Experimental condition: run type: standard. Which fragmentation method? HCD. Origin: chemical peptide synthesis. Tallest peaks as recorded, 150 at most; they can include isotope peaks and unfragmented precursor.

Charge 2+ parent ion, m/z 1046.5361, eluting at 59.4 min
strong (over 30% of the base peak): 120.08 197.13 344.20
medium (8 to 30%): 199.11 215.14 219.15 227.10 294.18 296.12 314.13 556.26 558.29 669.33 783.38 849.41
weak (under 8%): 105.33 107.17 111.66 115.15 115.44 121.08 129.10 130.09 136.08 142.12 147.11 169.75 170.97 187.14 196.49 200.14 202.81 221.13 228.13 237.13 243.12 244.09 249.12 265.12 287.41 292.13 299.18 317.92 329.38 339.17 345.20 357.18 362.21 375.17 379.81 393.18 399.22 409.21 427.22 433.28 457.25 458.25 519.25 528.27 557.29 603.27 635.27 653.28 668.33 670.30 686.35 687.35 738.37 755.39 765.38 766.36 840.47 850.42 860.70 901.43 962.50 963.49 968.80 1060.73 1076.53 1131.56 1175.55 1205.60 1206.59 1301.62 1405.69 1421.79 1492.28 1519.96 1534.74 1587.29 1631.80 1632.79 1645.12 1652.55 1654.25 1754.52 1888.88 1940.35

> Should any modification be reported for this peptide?
No, none.

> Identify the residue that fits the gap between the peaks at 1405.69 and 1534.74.
Measured gap 129.05 versus residue mass 129.04: a match to glutamate (E).

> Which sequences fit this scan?
LTFVPESLENLYQTYFK
Match confidence: 99%
Other candidates: -

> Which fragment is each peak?
120.08: F immonium; 344.20: b3-H2O; 197.13: b2-H2O; 215.14: b2; 227.10: internal-PE; 314.13: internal-PES; 199.11: internal-PE-CO; 849.41: y6; 294.18: y2; 556.26: internal-PESLE; 558.29: y4; 296.12: internal-PES-H2O; 669.33: y5-NH3; 249.12: internal-TF; 345.20: b3-H2O M+1; 686.35: y5; 136.08: Y immonium; 1631.80: y13; 362.21: b3; 427.22: internal-PESL; 357.18: internal-LEN; 670.30: internal-PESLEN; 457.25: y3; 1205.60: y9; 187.14: a2; 393.18: internal-YQT; 147.11: y1; 121.08: F immonium M+1; 292.13: internal-YQ; 1534.74: y12; 962.50: y7; 228.13: internal-NL; 129.10: y1-H2O; 1301.62: y10-NH3; 339.17: internal-LEN-H2O; 1076.53: y8; 687.35: y5 M+1; 375.17: internal-YQT-H2O; 1405.69: y11; 458.25: y3 M+1; 265.12: internal-TY; 244.09: internal-EN; 221.13: internal-TF-CO; 200.14: internal-NL-CO; 237.13: internal-TY-CO; 130.09: y1-NH3